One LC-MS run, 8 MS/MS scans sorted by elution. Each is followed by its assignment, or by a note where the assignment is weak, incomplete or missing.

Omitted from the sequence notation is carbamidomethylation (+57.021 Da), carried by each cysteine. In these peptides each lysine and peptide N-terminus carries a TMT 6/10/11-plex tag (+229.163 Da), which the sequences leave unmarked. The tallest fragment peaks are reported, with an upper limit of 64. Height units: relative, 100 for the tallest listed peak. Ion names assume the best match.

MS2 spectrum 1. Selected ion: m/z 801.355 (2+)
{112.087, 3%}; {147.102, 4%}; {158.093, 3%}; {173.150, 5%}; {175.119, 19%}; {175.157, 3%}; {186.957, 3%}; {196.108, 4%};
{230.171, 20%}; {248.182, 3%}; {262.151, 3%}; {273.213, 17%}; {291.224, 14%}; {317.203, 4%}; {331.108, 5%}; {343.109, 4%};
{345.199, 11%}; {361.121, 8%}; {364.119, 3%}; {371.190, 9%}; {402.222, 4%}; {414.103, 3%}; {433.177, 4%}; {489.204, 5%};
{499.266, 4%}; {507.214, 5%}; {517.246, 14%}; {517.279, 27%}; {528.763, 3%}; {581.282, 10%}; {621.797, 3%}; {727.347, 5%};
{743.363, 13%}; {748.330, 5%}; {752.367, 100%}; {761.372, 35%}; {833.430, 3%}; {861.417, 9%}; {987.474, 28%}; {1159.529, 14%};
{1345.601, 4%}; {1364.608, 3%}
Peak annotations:
- y1, 175.119
- y2, 262.151
- y5, 517.279
- b1, 345.199
- b2, 402.222
- b3, 517.246
- b6, 748.330
- b7, 861.417
- y1-NH3, 158.093
- y5-H2O, 499.266
- y13-H3PO4, 1159.529
- b9-H3PO4, 987.474
- a1, 317.203
- precursor-H3PO4^2, 752.367
- imm(R-NH3), 112.087
- tag ion, 230.171
Putative peptide: DGDSGSLGS(+79.97)PSASR
Confidence in the match: good
Also possible: none close
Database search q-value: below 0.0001
From protein: Sphingomyelin phosphodiesterase 3 (Smpd3, Q9JJY3)
Order taken from the database: S4-S6, G8-S9, P10-A12

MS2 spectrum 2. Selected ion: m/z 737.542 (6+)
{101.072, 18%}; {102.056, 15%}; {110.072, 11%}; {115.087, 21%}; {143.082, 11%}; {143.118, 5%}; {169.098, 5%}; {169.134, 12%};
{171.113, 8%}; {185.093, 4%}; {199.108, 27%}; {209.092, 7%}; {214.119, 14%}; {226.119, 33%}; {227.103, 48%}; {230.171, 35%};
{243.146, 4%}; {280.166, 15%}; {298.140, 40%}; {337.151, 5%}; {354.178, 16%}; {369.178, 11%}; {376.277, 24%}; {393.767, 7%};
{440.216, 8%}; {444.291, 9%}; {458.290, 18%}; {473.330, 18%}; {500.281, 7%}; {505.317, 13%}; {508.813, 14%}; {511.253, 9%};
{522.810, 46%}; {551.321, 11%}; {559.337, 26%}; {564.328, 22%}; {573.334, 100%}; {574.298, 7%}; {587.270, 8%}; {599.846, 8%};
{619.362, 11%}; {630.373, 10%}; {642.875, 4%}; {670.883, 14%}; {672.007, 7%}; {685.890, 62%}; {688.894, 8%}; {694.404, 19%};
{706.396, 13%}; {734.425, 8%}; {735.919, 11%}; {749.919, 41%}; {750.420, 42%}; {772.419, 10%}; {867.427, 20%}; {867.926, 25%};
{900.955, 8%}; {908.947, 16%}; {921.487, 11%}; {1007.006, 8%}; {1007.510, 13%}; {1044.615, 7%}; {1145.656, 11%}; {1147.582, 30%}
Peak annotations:
- y1, 376.277
- y2, 505.317
- y3, 619.362
- y4, 706.396
- y6, 921.487
- y8, 1147.582
- y8^2, 574.298
- y14^2, 867.427
- b3^2, 393.767
- b4^2, 458.290
- b5, 1044.615
- b5^2, 522.810
- b6, 1145.656
- b6^2, 573.334
- b8^2, 685.890
- b9^2, 749.919
- y15-H3PO4^2, 908.947
- y17-H3PO4^2, 1007.006
- b6-H2O^2, 564.328
- AA-CO internal, 115.087
- AA internal, 143.082
- AV-CO internal, 143.118
- PA internal, 169.098
- AV internal, 171.113
- TP internal, 199.108
- PE-H2O internal, 209.092
- AAA internal, 214.119
- PQ internal, 226.119
- PE internal, 227.103
- PEA internal, 298.140
- PQQ internal, 354.178
- PEAA internal, 369.178
- PEAAA internal, 440.216
- PEAAAA internal, 511.253
- PAGHSH internal, 587.270
- imm(Q), 101.072
- imm(E), 102.056
- imm(H), 110.072
- tag ion, 230.171
- b9^2 13C, 750.420
- y14^2 13C, 867.926
- y17-H3PO4^2 13C, 1007.510
Putative peptide: KAQEETPQQPEAAAAVTTPVT(+79.97)PAGHSHPETNSNEK
Confidence in the match: good
Also possible: none close
From protein: Band 4.1-like protein 1 (Epb41l1, Q9Z2H5)
Order taken from the database: K1-Q3, P7-Q8, P10-T21, P22-H27, P28-E29, T30-N31

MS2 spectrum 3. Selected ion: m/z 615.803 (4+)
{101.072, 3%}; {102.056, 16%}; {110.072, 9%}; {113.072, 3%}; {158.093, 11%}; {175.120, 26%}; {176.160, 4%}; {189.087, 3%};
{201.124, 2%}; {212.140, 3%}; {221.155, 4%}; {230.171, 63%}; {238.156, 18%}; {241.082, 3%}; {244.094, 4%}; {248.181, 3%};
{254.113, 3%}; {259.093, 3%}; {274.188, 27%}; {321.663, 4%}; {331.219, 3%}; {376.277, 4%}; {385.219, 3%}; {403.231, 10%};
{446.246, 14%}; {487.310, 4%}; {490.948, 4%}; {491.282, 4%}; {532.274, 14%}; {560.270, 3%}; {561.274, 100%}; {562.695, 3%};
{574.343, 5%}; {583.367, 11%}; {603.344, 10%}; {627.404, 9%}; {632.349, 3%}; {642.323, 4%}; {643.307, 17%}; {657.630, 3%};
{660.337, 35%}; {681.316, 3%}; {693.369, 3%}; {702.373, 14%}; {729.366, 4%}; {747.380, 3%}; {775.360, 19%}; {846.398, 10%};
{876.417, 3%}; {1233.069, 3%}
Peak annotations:
- y1, 175.120
- y2, 274.188
- y3, 403.231
- y4, 532.274
- y6, 775.360
- y7, 846.398
- b1, 331.219
- b2, 446.246
- b3, 561.274
- b4, 660.337
- b5, 747.380
- b6, 876.417
- y1-NH3, 158.093
- y3-H2O, 385.219
- y5-NH3, 643.307
- y5-H2O^2, 321.663
- b5-H2O, 729.366
- b9-H3PO4^2, 702.373
- a4, 632.349
- EE-H2O internal, 241.082
- DQ internal, 244.094
- EE internal, 259.093
- EK internal, 487.310
- SEK internal, 574.343
- imm(Q), 101.072
- imm(E), 102.056
- tag ion, 230.171
Putative peptide: TDDVSEKTS(+79.97)LADQEEVR
Confidence in the match: tentative
Also possible: TDDVSEKT(+79.97)SLADQEEVR - speculative
From protein: Phospholipid-transporting ATPase IA (Atp8a1, P70704)

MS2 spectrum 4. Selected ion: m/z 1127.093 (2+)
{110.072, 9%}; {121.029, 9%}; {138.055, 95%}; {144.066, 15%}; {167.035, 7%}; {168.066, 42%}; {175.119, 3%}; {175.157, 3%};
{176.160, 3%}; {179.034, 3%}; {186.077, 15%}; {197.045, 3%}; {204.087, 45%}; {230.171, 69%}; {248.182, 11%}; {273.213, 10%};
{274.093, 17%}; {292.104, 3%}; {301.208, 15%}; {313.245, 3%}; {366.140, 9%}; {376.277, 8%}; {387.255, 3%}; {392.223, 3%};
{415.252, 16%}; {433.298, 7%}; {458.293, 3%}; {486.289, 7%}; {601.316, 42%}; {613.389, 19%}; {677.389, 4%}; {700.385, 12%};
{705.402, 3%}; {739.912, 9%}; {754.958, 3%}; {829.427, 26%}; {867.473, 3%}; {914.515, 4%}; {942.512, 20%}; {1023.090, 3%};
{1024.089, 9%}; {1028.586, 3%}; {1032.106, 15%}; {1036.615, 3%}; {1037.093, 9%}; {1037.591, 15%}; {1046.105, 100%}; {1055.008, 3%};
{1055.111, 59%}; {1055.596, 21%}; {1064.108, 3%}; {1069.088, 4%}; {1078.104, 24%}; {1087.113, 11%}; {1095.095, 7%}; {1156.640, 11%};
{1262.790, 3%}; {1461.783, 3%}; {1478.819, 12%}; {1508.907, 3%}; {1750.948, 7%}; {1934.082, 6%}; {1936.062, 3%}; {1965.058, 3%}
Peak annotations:
- y1, 376.277
- y2, 433.298
- y4, 677.389
- b1, 301.208
- b2, 415.252
- b3, 486.289
- b4, 601.316
- b5, 700.385
- b6, 829.427
- b7, 942.512
- b8, 1055.596
- b9, 1156.640
- b11^2, 705.402
- y4-CH4SO, 613.389
- b8-H2O, 1037.591
- b12-H3PO4, 1478.819
- b12-H3PO4^2, 739.912
- a1, 273.213
- a2, 387.255
- a3, 458.293
- a7, 914.515
- precursor-H3PO4^2, 1078.104
- precursor-CH4SO^2, 1095.095
- tag ion, 230.171
Putative peptide: ANADVEIITPRS(+79.97)PM(+15.99)GK
Confidence in the match: firm
Also possible: none close
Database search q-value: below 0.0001
From protein: Phospholipid phosphatase-related protein type 4 (Plppr4, Q7TME0)
Order taken from the database: P10-R11, P13-M14

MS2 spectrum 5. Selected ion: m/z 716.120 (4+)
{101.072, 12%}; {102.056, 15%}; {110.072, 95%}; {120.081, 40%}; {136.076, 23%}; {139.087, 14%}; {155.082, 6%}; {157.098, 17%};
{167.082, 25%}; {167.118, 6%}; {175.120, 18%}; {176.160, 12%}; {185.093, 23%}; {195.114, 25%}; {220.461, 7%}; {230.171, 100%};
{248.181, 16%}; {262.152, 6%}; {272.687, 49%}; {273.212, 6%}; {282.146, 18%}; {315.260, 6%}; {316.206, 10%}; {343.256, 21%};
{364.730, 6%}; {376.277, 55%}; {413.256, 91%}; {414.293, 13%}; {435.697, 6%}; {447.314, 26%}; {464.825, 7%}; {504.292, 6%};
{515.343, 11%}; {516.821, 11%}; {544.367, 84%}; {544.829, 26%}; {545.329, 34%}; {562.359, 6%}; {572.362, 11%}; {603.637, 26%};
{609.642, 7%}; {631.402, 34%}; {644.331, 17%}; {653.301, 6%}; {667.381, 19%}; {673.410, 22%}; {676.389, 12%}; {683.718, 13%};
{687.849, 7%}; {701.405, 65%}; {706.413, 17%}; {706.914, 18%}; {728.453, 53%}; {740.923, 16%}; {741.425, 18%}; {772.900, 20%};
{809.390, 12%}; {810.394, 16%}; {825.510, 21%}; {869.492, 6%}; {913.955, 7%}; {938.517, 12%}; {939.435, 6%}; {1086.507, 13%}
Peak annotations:
- y1, 376.277
- y2, 447.314
- y3, 544.367
- y3^2, 272.687
- y4, 631.402
- y4^2, 316.206
- y5, 728.453
- y5^2, 364.730
- y6, 825.510
- y6^2, 413.256
- b1, 343.256
- b2, 414.293
- b3, 515.343
- b4, 572.362
- b5, 701.405
- b7, 869.492
- b8-H3PO4, 938.517
- b11-H3PO4^2, 644.331
- b12-H3PO4^2, 687.849
- b14-H3PO4^2, 772.900
- a1, 315.260
- a5, 673.410
- PS-CO internal, 157.098
- PS-H2O internal, 167.082
- PP-CO internal, 167.118
- PS internal, 185.093
- PP internal, 195.114
- PPS internal, 282.146
- imm(E), 102.056
- imm(H), 110.072
- tag ion, 230.171
Putative peptide: LATGEPAS(+79.97)PHDSLGHSGLPPSPAK
Confidence in the match: firm
Also possible: none close
From protein: Voltage-dependent P/Q-type calcium channel subunit alpha-1A (Cacna1a, P97445)
Order taken from the database: P6-A7, S8-L18

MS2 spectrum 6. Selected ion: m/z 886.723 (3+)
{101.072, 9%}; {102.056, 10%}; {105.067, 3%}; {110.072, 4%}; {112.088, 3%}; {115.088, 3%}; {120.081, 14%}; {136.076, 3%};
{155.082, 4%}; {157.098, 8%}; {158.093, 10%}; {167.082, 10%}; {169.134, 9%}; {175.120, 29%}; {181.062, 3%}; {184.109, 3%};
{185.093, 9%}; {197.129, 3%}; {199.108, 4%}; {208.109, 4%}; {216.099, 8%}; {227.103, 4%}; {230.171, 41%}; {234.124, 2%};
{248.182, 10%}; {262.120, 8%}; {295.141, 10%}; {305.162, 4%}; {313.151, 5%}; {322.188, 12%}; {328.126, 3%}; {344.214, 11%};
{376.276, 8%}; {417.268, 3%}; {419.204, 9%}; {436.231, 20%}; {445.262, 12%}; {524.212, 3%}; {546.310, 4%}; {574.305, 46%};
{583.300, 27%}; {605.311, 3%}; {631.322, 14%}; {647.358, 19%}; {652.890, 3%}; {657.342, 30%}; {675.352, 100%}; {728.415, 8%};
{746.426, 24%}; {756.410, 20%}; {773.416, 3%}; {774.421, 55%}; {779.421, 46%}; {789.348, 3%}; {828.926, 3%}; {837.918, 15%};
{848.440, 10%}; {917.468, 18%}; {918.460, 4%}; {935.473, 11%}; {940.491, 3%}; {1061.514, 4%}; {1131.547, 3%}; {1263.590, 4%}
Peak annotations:
- y1, 175.120
- y2, 322.188
- y3, 436.231
- y4, 583.300
- y6, 779.421
- b1, 344.214
- b2, 445.262
- b3, 574.305
- b4, 675.352
- b5, 774.421
- y1-NH3, 158.093
- y2-NH3, 305.162
- y3-NH3, 419.204
- y7-H3PO4, 848.440
- y8-H3PO4, 935.473
- b4-H2O, 657.342
- b5-H2O, 756.410
- b7-H3PO4, 940.491
- a2, 417.268
- a3, 546.310
- a4, 647.358
- a5, 746.426
- VP-CO internal, 169.134
- VP internal, 197.129
- FN-CO internal, 234.124
- FN internal, 262.120
- PVFNF internal, 605.311
- imm(Q), 101.072
- imm(E), 102.056
- imm(R-NH3), 112.088
- imm(F), 120.081
- tag ion, 230.171
Putative peptide: NTETVPS(+79.97)QNNSGSSS(+79.97)PVFNFR
Confidence in the match: speculative
Also possible: NTETVPSQNNSGS(+79.97)SS(+79.97)PVFNFR - speculative; NTETVPSQNNS(+79.97)GSSS(+79.97)PVFNFR - speculative
From protein: Calmodulin-regulated spectrin-associated protein 3 (Camsap3, Q80VC9)

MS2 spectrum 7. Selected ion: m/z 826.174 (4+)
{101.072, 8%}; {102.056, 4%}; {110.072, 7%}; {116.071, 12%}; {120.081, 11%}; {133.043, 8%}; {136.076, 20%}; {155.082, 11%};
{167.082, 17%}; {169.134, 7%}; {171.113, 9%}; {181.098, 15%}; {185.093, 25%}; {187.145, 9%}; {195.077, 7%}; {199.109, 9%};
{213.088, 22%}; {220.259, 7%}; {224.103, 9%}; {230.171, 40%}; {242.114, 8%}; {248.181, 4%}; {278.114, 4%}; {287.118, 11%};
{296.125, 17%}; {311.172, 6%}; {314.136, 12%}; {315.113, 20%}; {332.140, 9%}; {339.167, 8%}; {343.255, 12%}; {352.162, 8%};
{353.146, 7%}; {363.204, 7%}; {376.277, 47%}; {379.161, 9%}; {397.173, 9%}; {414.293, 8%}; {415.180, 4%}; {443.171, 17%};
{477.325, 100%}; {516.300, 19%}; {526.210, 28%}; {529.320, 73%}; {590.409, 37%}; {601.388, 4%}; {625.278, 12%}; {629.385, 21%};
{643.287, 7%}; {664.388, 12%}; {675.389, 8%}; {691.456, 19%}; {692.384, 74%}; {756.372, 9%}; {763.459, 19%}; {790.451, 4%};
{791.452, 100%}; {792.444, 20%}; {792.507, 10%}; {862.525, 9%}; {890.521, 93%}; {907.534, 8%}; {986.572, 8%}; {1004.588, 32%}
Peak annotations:
- y1, 376.277
- y2, 477.325
- y3, 590.409
- y4, 691.456
- y5, 792.507
- y6, 907.534
- y7, 1004.588
- b1, 343.255
- b2, 414.293
- b3, 529.320
- b4, 692.384
- b5, 791.452
- b6, 890.521
- y7-H2O, 986.572
- a4, 664.388
- a5, 763.459
- a6, 862.525
- PG internal, 155.082
- PT-CO internal, 171.113
- PT-H2O internal, 181.098
- PD-CO internal, 185.093
- PT internal, 199.109
- PD internal, 213.088
- SEP-H2O internal, 296.125
- SEP internal, 314.136
- PGC internal, 315.113
- PDTT internal, 415.180
- PGCQ internal, 443.171
- PGCQTV internal, 643.287
- imm(Q), 101.072
- imm(E), 102.056
- imm(C(cam)), 133.043
- imm(Y), 136.076
- tag ion, 230.171
Putative peptide: LADYVVPGCQTVLS(+79.97)PTASEPDTTLTK
Confidence in the match: tentative
Also possible: LADYVVPGCQT(+79.97)VLSPTASEPDTTLTK - speculative; LADYVVPGCQTVLSPTAS(+79.97)EPDTTLTK - speculative; LADYVVPGCQTVLSPT(+79.97)ASEPDTTLTK - speculative
From protein: HECT domain E3 ubiquitin protein ligase 4 (Hectd4, E9Q2E4)

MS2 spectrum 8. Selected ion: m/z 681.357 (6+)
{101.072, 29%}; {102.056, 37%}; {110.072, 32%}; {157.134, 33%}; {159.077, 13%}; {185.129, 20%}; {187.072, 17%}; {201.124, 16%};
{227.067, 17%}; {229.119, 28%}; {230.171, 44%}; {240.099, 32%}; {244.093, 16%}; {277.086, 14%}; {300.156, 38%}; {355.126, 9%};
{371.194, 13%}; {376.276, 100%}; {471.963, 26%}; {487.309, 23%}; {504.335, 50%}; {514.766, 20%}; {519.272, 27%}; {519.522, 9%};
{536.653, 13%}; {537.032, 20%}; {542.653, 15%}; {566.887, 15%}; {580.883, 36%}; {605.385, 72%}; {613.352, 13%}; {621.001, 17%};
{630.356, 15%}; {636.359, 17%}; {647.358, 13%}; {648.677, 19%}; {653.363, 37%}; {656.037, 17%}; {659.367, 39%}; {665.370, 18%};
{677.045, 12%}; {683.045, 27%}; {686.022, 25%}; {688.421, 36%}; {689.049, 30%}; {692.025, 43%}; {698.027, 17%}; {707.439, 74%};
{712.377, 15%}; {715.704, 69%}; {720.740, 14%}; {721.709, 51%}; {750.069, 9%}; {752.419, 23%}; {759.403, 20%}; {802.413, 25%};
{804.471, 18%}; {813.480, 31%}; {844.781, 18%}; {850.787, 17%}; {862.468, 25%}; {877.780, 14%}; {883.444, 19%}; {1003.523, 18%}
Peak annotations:
- y1, 376.276
- y2, 504.335
- y3, 605.385
- y4, 752.419
- b4^2, 580.883
- b9^2, 862.468
- b10^3, 621.001
- b13^3, 698.027
- b14^3, 721.709
- b15^3, 759.403
- b16^3, 802.413
- b18^3, 883.444
- y2-NH3, 487.309
- y4-CH4SO, 688.421
- y7-CH4SO, 1003.523
- b7-H3PO4^2, 707.439
- b9-H3PO4^2, 813.480
- DLA internal, 300.156
- IEQ internal, 371.194
- imm(Q), 101.072
- imm(E), 102.056
- imm(H), 110.072
- tag ion, 230.171
Putative peptide: KKSEPSS(+79.97)PDHGSSAIEQDLAALDAEM(+15.99)TQK
Confidence in the match: fair
Also possible: KKSEPS(+79.97)SPDHGSSAIEQDLAALDAEM(+15.99)TQK - speculative

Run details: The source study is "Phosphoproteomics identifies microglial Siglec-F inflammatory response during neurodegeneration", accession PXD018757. Material from Mus musculus was analysed. Experimental condition: method: TMT labelled, phosphopeptide enrichment, LC-MS/MS. The proteins were cleaved with trypsin. For these spectra the fragmentation method was HCD.